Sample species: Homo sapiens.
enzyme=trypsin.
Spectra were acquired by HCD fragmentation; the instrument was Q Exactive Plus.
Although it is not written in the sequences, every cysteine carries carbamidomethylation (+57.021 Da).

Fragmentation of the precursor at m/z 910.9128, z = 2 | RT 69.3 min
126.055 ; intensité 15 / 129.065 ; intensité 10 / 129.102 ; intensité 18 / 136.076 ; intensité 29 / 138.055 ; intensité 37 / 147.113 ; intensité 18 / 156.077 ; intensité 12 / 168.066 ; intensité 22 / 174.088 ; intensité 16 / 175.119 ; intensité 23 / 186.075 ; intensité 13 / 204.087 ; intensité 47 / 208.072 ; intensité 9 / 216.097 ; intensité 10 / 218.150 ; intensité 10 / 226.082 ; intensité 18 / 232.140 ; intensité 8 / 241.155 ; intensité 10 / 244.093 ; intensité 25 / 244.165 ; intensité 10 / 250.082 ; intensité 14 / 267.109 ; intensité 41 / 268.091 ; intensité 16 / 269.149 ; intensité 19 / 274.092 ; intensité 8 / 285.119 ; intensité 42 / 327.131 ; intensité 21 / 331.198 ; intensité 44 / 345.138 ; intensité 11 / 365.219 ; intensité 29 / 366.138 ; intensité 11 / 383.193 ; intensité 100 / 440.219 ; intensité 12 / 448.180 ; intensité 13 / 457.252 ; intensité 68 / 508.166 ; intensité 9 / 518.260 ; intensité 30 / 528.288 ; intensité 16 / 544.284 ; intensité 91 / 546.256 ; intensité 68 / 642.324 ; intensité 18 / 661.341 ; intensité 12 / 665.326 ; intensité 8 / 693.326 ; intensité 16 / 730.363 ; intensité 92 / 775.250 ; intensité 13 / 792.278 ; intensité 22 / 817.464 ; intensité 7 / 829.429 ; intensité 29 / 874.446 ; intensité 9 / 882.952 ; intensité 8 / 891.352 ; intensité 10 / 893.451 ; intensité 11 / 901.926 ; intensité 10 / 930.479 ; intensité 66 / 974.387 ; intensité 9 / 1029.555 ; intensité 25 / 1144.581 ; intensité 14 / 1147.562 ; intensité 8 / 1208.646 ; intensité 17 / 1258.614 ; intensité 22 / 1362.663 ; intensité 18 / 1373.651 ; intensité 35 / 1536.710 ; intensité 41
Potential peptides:
1. (ac)-NQYDNDVTVWSPQGR (confidence 60%)
Neutral mass: 1819.811 Da
Assigned peaks: 129.065 a1, 136.076 immonium Y, 175.119 y1, 232.140 y2, 267.109 b2-H2O, 268.091 b2-NH3, 285.119 b2, 448.180 b3, 457.252 y4, 508.166 internal YDND, 544.284 y5, 730.363 y6, 775.250 b6-NH3, 792.278 b6, 829.429 y7, 891.352 b7, 930.479 y8, 974.387 b8-H2O, 1029.555 y9, 1144.581 y10, 1258.614 y11, 1373.651 y12, 1536.710 y13